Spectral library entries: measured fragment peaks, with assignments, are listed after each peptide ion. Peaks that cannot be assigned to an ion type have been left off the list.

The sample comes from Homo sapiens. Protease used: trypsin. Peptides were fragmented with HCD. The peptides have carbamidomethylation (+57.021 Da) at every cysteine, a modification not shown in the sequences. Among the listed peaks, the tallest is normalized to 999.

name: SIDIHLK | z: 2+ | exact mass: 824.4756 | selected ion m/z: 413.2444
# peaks
110.071[56] imm. H
129.102[14] y1-H2O+
130.086[10] y1-NH3+
147.113[21] y1+
173.128[999] a2+
201.123[118] b2+
223.155[21] int IH-CO
229.118[12] int ID
251.150[91] int IH
260.197[49] y2+
316.149[36] b3+
364.233[23] int IHL
366.176[321] int DIH
369.727[31] y6++
379.244[13] y3-H2O+
397.255[123] y3+
479.260[147] int IDIH
510.339[120] y4+
566.290[14] b5+
607.358[29] y5-H2O+
608.343[21] y5-NH3+
625.365[791] y5+
738.446[24] y6+
Confidence in the match: high, 99%

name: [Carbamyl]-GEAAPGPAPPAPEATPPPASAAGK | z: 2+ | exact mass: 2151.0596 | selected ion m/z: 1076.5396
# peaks
147.113[11] y1+
204.134[35] y2+
230.077[48] b2+
252.134[31] int PGP
275.171[39] y3+
301.114[254] b3+
323.171[471] int APGP
346.209[22] y4+
372.152[124] b4+
420.225[26] int PGPAP
433.242[20] y5+
698.382[27] y8+
729.883[462] y16++
795.437[299] y9+
813.925[46] y18++
842.439[18] y19++
881.957[32] y20-H2O++
890.965[999] y20++
896.485[32] y10+
926.485[84] y21++
1193.619[116] y13+
1361.704[31] y15+
1362.707[32] y15+ isotope
1458.760[282] y16+
1626.847[21] y18+
1780.927[68] y20+
Confidence in the match: high, 99%

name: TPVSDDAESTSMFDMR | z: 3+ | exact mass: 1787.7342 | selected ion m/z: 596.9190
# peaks
102.055[325] imm. E
104.053[221] imm. M
120.081[296] imm. F
171.113[100] a2+
175.119[278] y1+
181.096[92] b2-H2O+
199.108[172] b2+
298.178[49] b3+
300.119[316] int EST-H2O
306.159[999] y2+
318.129[335] int EST
399.188[48] int PVSD
421.185[138] y3+
435.187[122] y7-H2O++
514.215[51] int PVSDD
568.255[575] y4+
615.263[190] b6+
668.286[49] b7-H2O+
686.299[248] b7+
699.291[415] y5+
786.326[455] y6+
815.346[213] b8+
884.357[108] b9-H2O+
887.368[135] y7+
974.398[118] y8+
Confidence in the match: high, 99%

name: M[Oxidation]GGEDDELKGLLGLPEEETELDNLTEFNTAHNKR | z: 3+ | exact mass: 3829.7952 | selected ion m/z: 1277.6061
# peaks
175.118[648] y1+
205.063[256] b2+
227.101[282] int PE
303.212[204] y2+
341.217[177] int GLLG
356.143[607] int PEE
391.126[227] b4+
417.254[461] y3+
485.185[565] int PEEE
506.152[235] b5+
554.313[673] y4+
557.180[149] b6-CH4SO+
586.231[183] int PEEET
603.166[177] b6-H2O+
609.301[149] y10++
621.180[315] b6+
625.351[434] y5+
686.224[230] b7-CH4SO+
715.274[379] int PEEETE
722.865[472] y12++
726.398[323] y6+
750.220[267] b7+
799.305[313] b8-CH4SO+
836.919[194] y14++
840.438[567] y7+
863.303[278] b8+
951.962[156] y16++
987.507[607] y8+
1116.550[580] y9+
1161.504[275] b11+
1217.597[999] y10+
1250.592[243] y21++
1256.270[204] p-CH4SO+++
1274.592[241] b12+
1327.142[152] y23-NH3++
1330.675[393] y11+
1335.645[345] y23++
1380.693[460] b14-CH4SO+
1412.193[166] y25-NH3++
1420.699[431] y25++
1542.723[177] y13-NH3+
1559.748[638] y13+
1672.828[401] y14+
1902.916[230] y16+
Confidence in the match: high, 99%

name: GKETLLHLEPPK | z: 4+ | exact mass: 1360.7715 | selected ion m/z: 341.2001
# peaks
110.072[674] imm. H
129.102[999] y1-H2O+
130.086[215] y1-NH3+
147.113[359] y1+
169.097[63] b2-NH3+
186.123[380] b2+
226.155[368] y2-H2O+
244.166[996] y2+
297.156[181] b3-H2O+
315.166[71] b3+
323.206[194] y3-H2O+
360.706[172] y6++
362.182[281] int HLE-H2O
364.232[488] int LLH
380.193[315] int HLE
398.204[281] b4-H2O+
416.214[410] b4+
452.251[217] y4-H2O+
465.284[77] int TLLH
470.259[82] y4+
477.246[77] int HLEP
493.278[228] int LHLE
583.346[323] y5+
624.367[40] b6-H2O+
720.406[82] y6+
Confidence in the match: high, 99%